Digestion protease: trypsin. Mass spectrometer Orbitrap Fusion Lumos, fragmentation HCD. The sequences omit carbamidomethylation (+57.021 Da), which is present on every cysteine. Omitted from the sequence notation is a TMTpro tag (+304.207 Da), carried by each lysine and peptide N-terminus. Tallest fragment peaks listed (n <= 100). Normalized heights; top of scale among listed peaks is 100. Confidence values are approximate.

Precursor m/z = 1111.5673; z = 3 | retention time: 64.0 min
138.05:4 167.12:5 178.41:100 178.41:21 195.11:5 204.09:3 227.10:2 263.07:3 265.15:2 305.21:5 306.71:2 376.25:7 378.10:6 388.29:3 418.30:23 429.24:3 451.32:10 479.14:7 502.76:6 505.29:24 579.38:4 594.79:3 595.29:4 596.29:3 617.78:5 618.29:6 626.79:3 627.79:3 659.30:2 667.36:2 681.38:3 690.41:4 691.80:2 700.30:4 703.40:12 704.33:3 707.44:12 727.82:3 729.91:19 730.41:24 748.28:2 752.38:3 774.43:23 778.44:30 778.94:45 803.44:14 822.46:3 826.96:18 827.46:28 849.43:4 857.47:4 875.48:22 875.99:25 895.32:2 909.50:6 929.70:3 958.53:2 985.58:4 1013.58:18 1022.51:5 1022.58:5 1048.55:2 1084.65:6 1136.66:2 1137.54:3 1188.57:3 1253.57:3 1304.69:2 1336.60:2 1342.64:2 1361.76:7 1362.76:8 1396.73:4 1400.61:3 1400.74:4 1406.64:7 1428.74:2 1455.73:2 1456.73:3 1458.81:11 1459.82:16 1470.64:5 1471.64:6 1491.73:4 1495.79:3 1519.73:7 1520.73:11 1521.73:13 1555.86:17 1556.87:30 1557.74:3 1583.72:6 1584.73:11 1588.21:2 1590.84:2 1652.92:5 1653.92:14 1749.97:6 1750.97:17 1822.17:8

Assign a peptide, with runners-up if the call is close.
AEPTATM[Oxidation]DDM[Oxidation]ALPPPPPELLSDQQK
Reliability: high, 99%

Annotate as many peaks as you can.
y1 = 451.32 | y2 = 579.38 | y3 = 707.44 | y4 = 822.46 | y5 = 909.50 | y6 = 1022.58 | y9 = 1361.76 | y9 2+ = 681.38 | y10 = 1458.81 | y10 2+ = 729.91 | y11 = 1555.86 | y11 2+ = 778.44 | y12 = 1652.92 | y12 2+ = 826.96 | y13 = 1749.97 | b1 = 376.25 | b2 = 505.29 | b4 = 703.40 | b5 = 774.43 | b6 = 875.48 | b7 = 1022.51 | b8 = 1137.54 | b11 = 1470.64 | b12 = 1583.72 | y3-NH3 = 690.41 | b6-H2O = 857.47 | b9-CH4SO = 1188.57 | b11-CH4SO = 1406.64 | b12-CH4SO = 1519.73 | int(M[Oxidation]DD) = 378.10 | int(TM[Oxidation]DD) = 479.14 | whole tag = 305.21 | y10 2+ M+1 = 730.41 | y11 2+ M+1 = 778.94 | y12 2+ M+1 = 827.46 | y9 M+1 = 1362.76 | y10 M+1 = 1459.82 | b11 M+1 = 1471.64 | b12-CH4SO M+1 = 1520.73 | b12-CH4SO M+2 = 1521.73 | y11 M+1 = 1556.87 | b12 M+1 = 1584.73

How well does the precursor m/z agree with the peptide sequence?
Against the calculated m/z of 1111.5677, the error is -0.4 ppm.